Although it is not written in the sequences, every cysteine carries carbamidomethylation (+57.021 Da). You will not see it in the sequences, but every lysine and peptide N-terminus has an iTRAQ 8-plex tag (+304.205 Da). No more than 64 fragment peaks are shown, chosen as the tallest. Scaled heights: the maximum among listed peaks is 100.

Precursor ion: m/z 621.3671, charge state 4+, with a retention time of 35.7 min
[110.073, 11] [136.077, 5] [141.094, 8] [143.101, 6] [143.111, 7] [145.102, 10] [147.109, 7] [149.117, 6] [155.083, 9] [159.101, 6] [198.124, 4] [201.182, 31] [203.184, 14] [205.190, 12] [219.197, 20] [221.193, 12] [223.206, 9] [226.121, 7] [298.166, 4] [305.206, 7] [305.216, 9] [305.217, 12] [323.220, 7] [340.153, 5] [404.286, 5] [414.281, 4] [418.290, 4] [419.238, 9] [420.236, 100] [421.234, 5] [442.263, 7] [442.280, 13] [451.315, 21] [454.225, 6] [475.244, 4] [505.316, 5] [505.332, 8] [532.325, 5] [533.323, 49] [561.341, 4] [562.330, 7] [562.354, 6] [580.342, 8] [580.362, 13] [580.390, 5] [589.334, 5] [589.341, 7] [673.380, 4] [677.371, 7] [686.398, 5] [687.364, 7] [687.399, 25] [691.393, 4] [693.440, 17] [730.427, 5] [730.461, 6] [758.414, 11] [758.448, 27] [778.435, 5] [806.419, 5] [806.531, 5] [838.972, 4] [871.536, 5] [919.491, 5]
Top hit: DLPGALDEKELIEK (confidence 99%)
Modifications: only the fixed ones
Formula: C90[13C]21H188N25[15N]3O34
Mass error: -2.6 ppm
Explained intensity: 46%
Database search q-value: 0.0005
Taxon: Felis catus
Neutral mass: 2481.439 Da
Order not fixed by the main ion series: P3-G4, D7-E10
Ions assigned: 155.083 [internal PG], 226.121 [internal PGA], 420.236 [b1], 451.315 [y1], 505.332 [a2], 533.323 [b2], 562.354 [y2-18], 580.362 [y2], 673.380 [internal EKE-18], 687.399 [b4], 691.393 [internal EKE], 693.440 [y3], 758.448 [b5], 806.419 [internal DEKE], 806.531 [y4], 838.972 [b10(2+)], 871.536 [b6]

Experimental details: The biological material was derived from Felis catus. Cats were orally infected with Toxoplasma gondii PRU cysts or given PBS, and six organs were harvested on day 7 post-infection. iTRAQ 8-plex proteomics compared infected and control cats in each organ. Sample details: time: 7 days post-infection. Protease: trypsin. Acquired on TripleTOF 5600.